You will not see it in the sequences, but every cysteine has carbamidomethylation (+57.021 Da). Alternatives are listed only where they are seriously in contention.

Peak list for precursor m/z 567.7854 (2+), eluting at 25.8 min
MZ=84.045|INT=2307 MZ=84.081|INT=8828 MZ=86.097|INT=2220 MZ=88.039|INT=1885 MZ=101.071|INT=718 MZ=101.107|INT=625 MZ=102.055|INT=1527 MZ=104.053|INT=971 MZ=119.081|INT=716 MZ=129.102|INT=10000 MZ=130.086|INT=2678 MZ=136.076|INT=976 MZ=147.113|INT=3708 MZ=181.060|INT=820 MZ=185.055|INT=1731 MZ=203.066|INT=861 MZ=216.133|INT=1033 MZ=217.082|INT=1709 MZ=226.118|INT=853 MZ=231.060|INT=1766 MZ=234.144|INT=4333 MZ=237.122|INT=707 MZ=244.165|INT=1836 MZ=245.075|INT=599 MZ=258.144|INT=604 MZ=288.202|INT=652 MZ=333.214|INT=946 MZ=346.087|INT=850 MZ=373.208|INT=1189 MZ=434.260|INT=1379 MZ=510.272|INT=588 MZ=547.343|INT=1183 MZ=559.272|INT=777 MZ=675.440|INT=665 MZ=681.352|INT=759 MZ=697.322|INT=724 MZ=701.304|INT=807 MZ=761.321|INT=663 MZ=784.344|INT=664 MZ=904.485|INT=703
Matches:
1) DDDNKLTVSK | 99%
Formula: C46H79N13O20
Calculated mass: 1133.5564 Da
Protein match: Dolichyl-diphosphooligosaccharide--protein glycosyltransferase subunit 1 (MEDL_18296, A0A8S3R481)
Residues: 642-651
Protein's organism: Mytilus edulis
Measured neutral mass: 1133.556 Da
Annotated peaks: 129.102 is y1-H2O | 84.081 is Imm-K-NH3 | 234.144 is y2 | 147.113 is y1 | 130.086 is y1-NH3 | 86.097 is Imm-L/I | 88.039 is a1 | 231.060 is b2 | 434.260 is y4 | 547.343 is y5 | 216.133 is y2-H2O | 333.214 is y3 | 203.066 is a2 | 346.087 is b3 | 701.304 is b6 | 559.272 is parent-NH3++ | 675.440 is y6 | 784.344 is b7-H2O | 101.107 is Imm-K | 510.272 is y9++

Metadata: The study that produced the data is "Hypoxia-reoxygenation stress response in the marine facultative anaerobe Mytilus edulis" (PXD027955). Taxon: Mytilus edulis. Sample conditions: material: digestive gland mitochondria; extract: phosphoprotein enrichment; treatment: normoxic control. Enzyme used for proteolysis: trypsin. Instrument: Q Exactive.